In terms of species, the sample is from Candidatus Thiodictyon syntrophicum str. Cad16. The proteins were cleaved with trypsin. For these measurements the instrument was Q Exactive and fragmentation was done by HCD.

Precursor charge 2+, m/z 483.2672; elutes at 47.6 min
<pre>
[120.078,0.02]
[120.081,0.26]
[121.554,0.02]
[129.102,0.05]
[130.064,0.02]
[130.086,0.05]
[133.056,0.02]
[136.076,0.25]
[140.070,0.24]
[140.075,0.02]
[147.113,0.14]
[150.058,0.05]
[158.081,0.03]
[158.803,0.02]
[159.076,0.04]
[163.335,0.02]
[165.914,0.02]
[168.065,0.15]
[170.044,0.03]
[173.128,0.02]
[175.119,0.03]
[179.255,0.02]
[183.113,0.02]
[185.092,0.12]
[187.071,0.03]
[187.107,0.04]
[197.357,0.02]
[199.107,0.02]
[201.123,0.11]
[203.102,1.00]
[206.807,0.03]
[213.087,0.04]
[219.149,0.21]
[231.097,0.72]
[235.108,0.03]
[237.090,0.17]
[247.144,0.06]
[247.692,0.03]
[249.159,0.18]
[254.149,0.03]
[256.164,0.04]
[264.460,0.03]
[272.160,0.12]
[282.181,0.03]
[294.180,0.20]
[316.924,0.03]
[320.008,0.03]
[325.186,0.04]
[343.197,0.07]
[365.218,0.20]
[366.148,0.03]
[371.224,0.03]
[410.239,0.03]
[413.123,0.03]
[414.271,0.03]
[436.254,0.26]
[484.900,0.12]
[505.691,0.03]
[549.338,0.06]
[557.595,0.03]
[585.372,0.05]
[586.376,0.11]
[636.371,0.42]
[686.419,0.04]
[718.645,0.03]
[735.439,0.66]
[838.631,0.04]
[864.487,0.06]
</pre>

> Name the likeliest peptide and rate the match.
TEVSIAAFK
Probability correct: 99%
Close rivals: none

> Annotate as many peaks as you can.
  120.08 immonium F
  129.10 y1-H2O
  130.09 y1-NH3
  147.11 y1
  173.13 internal SI-CO
  183.11 internal SI-H2O
  187.11 internal VS
  201.12 internal SI
  203.10 a2
  213.09 b2-H2O
  231.10 b2
  254.15 internal SIA-H2O
  256.16 internal IAA
  272.16 internal SIA
  294.18 y2
  343.20 internal SIAA
  365.22 y3
  436.25 y4
  549.34 y5
  636.37 y6
  735.44 y7
  864.49 y8

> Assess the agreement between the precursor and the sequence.
The deviation from the calculated m/z of 483.2687 is -3.2 ppm.

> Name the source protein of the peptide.
Sulfatase-modifying factor enzyme-like domain-containing protein (THSYN_00430, A0A2K8U1X6), residues 143 to 151.

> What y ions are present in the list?
y1, y2, y3, y4, y5, y6, y7 and y8.